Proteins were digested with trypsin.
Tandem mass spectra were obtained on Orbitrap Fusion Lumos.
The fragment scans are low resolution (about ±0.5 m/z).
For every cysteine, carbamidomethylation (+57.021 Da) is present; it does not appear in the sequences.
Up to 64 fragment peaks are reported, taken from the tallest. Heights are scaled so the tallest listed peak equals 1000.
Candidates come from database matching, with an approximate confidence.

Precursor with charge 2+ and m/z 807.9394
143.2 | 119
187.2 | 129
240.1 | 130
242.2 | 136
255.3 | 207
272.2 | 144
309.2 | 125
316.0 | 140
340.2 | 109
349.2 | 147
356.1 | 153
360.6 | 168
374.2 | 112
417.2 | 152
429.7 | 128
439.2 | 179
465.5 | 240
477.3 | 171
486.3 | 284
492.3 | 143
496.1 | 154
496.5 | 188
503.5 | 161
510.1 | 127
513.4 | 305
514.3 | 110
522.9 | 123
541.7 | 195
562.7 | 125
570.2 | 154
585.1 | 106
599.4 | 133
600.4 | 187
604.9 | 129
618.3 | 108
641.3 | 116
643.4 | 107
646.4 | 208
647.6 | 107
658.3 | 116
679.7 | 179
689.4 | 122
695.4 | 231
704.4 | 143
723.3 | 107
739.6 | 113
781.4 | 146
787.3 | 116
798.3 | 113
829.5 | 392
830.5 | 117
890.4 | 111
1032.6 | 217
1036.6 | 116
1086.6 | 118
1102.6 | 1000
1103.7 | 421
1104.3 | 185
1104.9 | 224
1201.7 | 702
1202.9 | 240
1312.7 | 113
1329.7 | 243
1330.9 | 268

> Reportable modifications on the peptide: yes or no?
None.

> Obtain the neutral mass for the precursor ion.
Evaluating 2 × (m/z − 1.00728) gives 1613.864 Da.

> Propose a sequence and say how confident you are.
DGIKVASDETLLTPR, firm, 99%

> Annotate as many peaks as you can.
272.2 -> y2, 486.3 -> y4, 599.4 -> y5, 829.5 -> y7, 1102.6 -> y10, 1201.7 -> y11, 1329.7 -> y12, 513.4 -> b5, 1312.7 -> y12-NH3, 643.4 -> a7, 514.3 -> b5 13C, 830.5 -> y7 13C, 1103.7 -> y10 13C, 1202.9 -> y11 13C